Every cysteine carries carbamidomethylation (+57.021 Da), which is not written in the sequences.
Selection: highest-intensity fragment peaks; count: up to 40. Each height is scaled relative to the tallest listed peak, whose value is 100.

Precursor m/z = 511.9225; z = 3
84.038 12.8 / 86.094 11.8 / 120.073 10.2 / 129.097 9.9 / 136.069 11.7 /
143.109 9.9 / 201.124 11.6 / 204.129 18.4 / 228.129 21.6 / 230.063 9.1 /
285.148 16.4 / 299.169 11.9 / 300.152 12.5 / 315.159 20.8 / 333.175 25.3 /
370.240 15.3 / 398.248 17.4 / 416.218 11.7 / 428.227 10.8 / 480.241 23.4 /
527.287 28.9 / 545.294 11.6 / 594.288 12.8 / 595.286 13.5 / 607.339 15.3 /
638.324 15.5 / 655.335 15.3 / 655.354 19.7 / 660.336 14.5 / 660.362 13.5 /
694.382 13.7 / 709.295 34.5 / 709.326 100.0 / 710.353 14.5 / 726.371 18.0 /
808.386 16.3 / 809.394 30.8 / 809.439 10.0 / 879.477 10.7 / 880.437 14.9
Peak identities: 333.175 [y3] | 480.241 [y4] | 594.288 [y5] | 709.326 [y6] | 808.386 [y7] | 398.248 [b4] | 527.287 [b5] | 655.335 [b6] | 726.371 [b7] | 638.324 [b6-17] | 299.169 [int(QGL)] | 86.094 [immonium L/I]
Assignment: VQGLEQAVDNFEGK
Probability correct: 99%
Theoretical neutral mass: 1532.7471 Da
Bond coverage: 8 of 13
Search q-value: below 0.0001
Protein match: BAG family molecular chaperone regulator 3 (BAG3, O95817)
Position in protein: 432-445
Protein's organism: Homo sapiens
Stretches of unproven order: V1-L4, E12-K14

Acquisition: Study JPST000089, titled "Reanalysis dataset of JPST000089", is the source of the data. Taxon: Homo sapiens. Experimental condition: strain: TIG-120; material: dermal fibroblast cells. The digesting enzyme was trypsin. Measured on TripleTOF 5600.